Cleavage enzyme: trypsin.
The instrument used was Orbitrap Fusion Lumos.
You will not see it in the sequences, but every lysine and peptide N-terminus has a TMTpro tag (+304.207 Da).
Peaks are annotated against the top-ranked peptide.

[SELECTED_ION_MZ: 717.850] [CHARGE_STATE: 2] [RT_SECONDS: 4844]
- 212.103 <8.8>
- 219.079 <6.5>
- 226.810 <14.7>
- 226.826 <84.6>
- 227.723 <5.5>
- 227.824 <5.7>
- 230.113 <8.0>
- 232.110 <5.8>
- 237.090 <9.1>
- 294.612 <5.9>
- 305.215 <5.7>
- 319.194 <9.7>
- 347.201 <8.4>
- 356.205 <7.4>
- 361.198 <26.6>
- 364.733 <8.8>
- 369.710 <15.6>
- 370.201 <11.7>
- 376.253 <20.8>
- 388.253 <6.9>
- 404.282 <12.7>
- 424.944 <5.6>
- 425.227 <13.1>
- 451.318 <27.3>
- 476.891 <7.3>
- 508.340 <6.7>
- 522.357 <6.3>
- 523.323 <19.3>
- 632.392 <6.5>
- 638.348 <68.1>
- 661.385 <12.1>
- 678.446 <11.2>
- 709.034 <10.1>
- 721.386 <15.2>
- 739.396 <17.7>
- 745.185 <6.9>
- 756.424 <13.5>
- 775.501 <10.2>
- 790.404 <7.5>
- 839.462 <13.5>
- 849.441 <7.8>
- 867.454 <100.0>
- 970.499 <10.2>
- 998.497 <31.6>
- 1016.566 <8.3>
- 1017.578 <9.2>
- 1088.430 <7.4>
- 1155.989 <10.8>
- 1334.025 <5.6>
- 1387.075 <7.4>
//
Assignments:
237.090 y2 +SM
376.253 b1 +A
523.323 b2 +F
638.348 b3 +D
739.396 b4 +T
867.454 b5 +Q
998.497 b6 +M
219.079 y2-H2O
721.386 b4-H2O
849.441 b5-H2O
839.462 a5
970.499 a6
305.215 tag ion
Top candidate: AFDTQMISSM
Estimated probability: 99%
Competing matches: none found
Modified residues: only the fixed ones | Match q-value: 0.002 | From protein: Uncharacterized protein (Bd3000, Q6MIZ4) | Protein positions: 173-182 | Protein's organism: Bdellovibrio bacteriovorus | Precursor neutral mass: 1433.685 Da | Specificity: one end was not made by the enzyme | Residues whose order the peaks leave open: I7-S8, S9-M10